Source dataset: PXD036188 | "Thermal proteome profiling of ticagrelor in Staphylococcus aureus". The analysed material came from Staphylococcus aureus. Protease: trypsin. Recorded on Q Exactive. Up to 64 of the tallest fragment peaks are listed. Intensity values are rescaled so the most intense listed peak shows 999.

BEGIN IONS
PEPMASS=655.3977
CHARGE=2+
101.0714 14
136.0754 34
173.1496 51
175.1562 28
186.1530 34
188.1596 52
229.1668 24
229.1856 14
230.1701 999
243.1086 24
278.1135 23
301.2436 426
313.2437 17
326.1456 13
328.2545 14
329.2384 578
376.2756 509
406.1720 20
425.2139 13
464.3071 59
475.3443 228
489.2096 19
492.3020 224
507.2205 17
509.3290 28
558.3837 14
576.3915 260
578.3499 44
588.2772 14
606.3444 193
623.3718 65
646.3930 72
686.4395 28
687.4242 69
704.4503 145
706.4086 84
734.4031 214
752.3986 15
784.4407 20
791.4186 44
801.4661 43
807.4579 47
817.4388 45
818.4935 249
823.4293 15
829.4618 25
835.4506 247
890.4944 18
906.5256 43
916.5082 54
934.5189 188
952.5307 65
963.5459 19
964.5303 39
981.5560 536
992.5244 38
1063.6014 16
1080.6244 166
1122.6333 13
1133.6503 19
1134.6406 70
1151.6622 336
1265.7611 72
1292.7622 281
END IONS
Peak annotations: 376.2756 y1 +K[TMT6plex] | 475.3443 y2 +V | 576.3915 y3 +T | 704.4503 y4 +Q | 818.4935 y5 +N | 981.5560 y6 +Y | 329.2384 b1 +[TMT6plex]-V | 492.3020 b2 +Y | 606.3444 b3 +N | 734.4031 b4 +Q | 835.4506 b5 +T | 934.5189 b6 +V | 558.3837 y3-H2O | 686.4395 y4-H2O | 687.4242 y4-NH3 | 801.4661 y5-NH3 | 963.5459 y6-H2O | 964.5303 y6-NH3 | 817.4388 b5-H2O | 916.5082 b6-H2O | 301.2436 a1 | 464.3071 a2 | 578.3499 a3 | 706.4086 a4 | 807.4579 a5 | 906.5256 a6 | 646.3930 precursor-H2O^2+ | 243.1086 int NQ | 278.1135 int YN | 406.1720 int YNQ | 507.2205 int YNQT | 101.0714 Imm-Q | 136.0754 Imm-Y | 230.1701 intact tag
Ranked matches:
1. [TMT6plex]-VYNQTVK[TMT6plex]	very strong
Mass error: +0.1 ppm; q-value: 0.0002; Protein match: Leucine--tRNA ligase (leuS, P67512); Location: 656-662; Protein's organism: Staphylococcus aureus; Measured neutral mass: 1308.781 Da